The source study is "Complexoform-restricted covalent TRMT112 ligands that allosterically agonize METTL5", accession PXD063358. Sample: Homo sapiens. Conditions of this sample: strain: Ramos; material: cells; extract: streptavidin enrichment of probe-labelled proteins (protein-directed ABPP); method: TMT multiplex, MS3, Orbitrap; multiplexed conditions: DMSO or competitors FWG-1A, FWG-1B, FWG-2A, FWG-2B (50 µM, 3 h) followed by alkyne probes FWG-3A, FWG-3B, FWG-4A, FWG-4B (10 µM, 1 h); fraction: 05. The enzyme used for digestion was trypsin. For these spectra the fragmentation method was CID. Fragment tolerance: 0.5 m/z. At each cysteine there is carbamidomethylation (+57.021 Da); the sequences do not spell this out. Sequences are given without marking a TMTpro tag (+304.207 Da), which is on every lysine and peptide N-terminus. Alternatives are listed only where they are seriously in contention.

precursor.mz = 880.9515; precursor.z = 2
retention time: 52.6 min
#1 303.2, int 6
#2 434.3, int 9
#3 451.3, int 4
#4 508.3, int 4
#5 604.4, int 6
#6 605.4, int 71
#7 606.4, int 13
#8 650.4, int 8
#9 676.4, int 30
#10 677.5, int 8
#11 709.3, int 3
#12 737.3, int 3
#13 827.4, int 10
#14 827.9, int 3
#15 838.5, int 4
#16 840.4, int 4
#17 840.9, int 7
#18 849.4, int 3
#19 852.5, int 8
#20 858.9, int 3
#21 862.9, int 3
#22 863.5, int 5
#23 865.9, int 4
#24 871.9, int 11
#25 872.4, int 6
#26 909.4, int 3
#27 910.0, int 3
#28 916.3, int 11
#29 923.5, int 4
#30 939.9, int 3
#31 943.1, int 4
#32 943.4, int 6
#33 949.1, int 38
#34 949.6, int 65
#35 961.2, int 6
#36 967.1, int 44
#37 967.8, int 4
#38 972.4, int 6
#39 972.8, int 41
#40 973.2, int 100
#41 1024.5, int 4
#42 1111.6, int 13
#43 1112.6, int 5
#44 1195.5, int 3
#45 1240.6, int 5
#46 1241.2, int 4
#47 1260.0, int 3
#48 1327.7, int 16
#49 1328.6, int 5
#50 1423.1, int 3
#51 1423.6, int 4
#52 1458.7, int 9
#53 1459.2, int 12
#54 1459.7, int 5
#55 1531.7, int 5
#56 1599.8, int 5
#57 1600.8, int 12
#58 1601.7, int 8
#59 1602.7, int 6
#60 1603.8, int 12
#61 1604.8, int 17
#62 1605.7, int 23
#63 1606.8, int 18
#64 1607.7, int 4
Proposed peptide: ESESTAGSFSLSVR - 0.90
Modifications: only the fixed ones
Chemical formula: C68[13C]7H122N18[15N]2O28
Cleavages seen: 6 of 13
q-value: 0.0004
Marked peaks:
- 434.3: b1+
- 650.4: b3+
- 709.3: a4+
- 737.3: b4+
- 838.5: b5+
- 852.5: y8+
- 871.9: precursor-H2O++
- 909.4: b6+
- 923.5: y9+
- 1024.5: y10+
- 1111.6: y11+
- 1112.6: y11+ M+1
- 1240.6: y12+
- 1327.7: y13+
- 1328.6: y13+ M+1